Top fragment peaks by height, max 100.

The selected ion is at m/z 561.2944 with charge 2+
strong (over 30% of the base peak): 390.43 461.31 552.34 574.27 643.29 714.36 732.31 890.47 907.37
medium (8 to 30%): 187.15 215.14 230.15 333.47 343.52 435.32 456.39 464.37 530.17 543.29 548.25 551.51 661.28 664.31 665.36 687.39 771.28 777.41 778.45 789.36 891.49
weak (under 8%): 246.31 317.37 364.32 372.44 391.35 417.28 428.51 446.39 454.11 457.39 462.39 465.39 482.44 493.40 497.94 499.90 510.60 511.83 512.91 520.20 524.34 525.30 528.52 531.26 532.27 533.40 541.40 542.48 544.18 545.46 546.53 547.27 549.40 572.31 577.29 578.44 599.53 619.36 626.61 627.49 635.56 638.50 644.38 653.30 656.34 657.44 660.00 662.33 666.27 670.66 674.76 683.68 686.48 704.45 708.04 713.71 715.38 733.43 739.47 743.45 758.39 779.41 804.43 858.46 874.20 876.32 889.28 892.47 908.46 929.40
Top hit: TIC[+45.9877]ALLAGSAR (0.99)
PTMs: methylthio (MMTS) blocking on C3; Chemical formula: C46H84N14O14S2; Theoretical neutral mass: 1120.5733 Da; Precursor mass error: +0.9 ppm; Protein's organism: Bemisia tabaci; Observed mass: 1120.574 Da; Order not fixed by the main ion series: T1-I2, A10-R11
Interpreted peaks:
907.37  y(9)
461.31  y(5)
732.31  b(7)
552.34  parent-H2O^2+
574.27  y(6)
714.36  b(7)-H2O
643.29  b(6)-H2O
661.28  b(6)
530.17  b(5)-H2O
548.25  b(5)
687.39  y(7)
789.36  b(8)
771.28  b(8)-H2O
215.14  b(2)
187.15  a(2)
435.32  b(4)
876.32  b(9)
758.39  y(8)
549.40  b(5) M+1
715.38  b(7)-H2O M+1
929.40  b(10)-H2O
858.46  b(9)-H2O
662.33  b(6) M+1
462.39  y(5) M+1
733.43  b(7) M+1
531.26  b(5)-H2O M+1
908.46  y(9) M+1
644.38  b(6)-H2O M+1

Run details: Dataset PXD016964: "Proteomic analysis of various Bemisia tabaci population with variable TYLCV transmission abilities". The biological source of the sample is Bemisia tabaci. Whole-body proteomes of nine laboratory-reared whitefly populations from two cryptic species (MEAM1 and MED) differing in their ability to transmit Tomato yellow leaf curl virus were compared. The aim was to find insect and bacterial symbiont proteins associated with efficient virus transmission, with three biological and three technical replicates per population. Recorded for this sample: material: whole adult insects; medium: cotton seedlings. Cleavage enzyme: trypsin. Instrument used: LTQ Orbitrap Velos. Fragment masses are of low resolution, good to about 0.5 m/z.